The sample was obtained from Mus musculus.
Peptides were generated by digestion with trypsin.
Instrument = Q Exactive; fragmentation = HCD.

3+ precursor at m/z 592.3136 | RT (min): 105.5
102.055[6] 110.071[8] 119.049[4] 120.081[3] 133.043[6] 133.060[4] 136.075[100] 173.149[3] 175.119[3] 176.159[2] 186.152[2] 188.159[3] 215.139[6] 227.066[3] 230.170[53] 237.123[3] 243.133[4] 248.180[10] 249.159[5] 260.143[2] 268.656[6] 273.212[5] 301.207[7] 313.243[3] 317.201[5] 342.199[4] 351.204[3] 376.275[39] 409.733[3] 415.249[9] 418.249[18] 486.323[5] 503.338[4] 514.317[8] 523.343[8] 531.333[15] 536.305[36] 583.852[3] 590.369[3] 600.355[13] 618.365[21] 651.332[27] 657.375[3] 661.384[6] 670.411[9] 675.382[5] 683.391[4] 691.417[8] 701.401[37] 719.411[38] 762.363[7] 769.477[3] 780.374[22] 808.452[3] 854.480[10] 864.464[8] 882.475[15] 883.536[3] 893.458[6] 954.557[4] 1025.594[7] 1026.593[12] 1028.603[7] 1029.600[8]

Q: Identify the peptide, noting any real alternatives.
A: [TMT6plex]-STLSTYLEDC[Carbamidomethyl]K[TMT6plex] (confident, 99%)

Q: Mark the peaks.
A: 136.08 immonium Y; 230.17 intact tag; 376.28 y1; 719.41 b5; 701.40 b5-H2O; 536.31 y2; 651.33 y3; 780.37 y4; 618.37 b4; 418.25 b2; 882.48 b6; 531.33 b3; 600.36 b4-H2O; 854.48 a6; 691.42 a5; 864.46 b6-H2O; 762.36 y4-H2O; 102.06 immonium E; 893.46 y5; 133.04 immonium C(cam); 268.66 y2++; 215.14 int TL; 317.20 b1; 243.13 int LE; 503.34 a3; 590.37 a4; 260.14 y2-NH3++

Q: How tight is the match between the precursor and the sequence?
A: Error in ppm: -2.0 (calculated m/z 592.3148).

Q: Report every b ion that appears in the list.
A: b1, b2, b3, b4, b5 and b6.

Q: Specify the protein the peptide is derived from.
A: COMM domain-containing protein 3 (Commd3, Q63829), residues 81 to 91.

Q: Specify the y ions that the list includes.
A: y1, y2, y3, y4 and y5.